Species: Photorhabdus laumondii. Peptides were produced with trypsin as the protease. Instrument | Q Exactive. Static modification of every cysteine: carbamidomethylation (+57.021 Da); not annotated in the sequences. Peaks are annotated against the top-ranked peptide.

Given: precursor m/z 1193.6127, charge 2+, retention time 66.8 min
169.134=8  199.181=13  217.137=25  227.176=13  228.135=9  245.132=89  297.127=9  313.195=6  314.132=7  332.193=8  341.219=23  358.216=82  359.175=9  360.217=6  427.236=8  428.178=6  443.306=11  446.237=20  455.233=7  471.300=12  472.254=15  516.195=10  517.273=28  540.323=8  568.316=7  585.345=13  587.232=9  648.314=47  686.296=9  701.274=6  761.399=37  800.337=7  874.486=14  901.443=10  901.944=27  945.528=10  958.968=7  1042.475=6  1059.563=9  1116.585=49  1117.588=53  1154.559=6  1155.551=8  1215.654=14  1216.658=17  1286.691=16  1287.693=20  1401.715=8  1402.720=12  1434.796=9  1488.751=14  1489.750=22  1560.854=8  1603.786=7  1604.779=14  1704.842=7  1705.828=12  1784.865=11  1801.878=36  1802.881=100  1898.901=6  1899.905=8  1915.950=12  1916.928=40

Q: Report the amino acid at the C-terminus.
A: K = lysine.

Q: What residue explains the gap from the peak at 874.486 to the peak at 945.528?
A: Subtraction gives 71.042, which matches the residue mass of alanine (A) (71.037).

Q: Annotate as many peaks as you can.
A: y3 = 332.19 | y4 = 446.24 | y5 = 517.27 | y6 = 648.31 | y7 = 761.40 | y8 = 874.49 | y9 = 945.53 | y10 = 1059.56 | y11 = 1116.59 | y12 = 1215.65 | y13 = 1286.69 | y14 = 1401.72 | y15 = 1488.75 | y16 = 1603.79 | y18 = 1801.88 | y18²⁺ = 901.44 | b2 = 245.13 | b3 = 358.22 | b4 = 471.30 | b5 = 585.35 | y18-NH3 = 1784.87 | y19-NH3 = 1898.90 | b5-NH3 = 568.32 | a2 = 217.14 | a4 = 443.31 | int. LI-CO = 199.18 | int. LI = 227.18 | int. IN = 228.14 | int. PTD = 314.13 | int. LIN = 341.22 | int. NPTD = 428.18 | int. MLIN = 472.25 | int. PTDSD = 516.20 | int. PTDSDA = 587.23 | y11 isotope = 1117.59 | y12 isotope = 1216.66 | y13 isotope = 1287.69 | y14 isotope = 1402.72 | y15 isotope = 1489.75 | y16 isotope = 1604.78 | y19-NH3 isotope = 1899.91

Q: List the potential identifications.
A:
1) LMLINPTDSDAVGNAIIMANNAK | 99%

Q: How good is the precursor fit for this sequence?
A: Referenced to the computed m/z of 1193.6089, the error is +3.2 ppm.

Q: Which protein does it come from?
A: Ribose import binding protein RbsB (rbsB, A0A6L9JT43), residues 85 to 107.

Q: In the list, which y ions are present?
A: y3, y4, y5, y6, y7, y8, y9, y10, y11, y12, y13, y14, y15, y16 and y18.

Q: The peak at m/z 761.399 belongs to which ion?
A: At m/z 761.399: y7, corresponding to the last 7 residues (IMANNAK), charge 1+.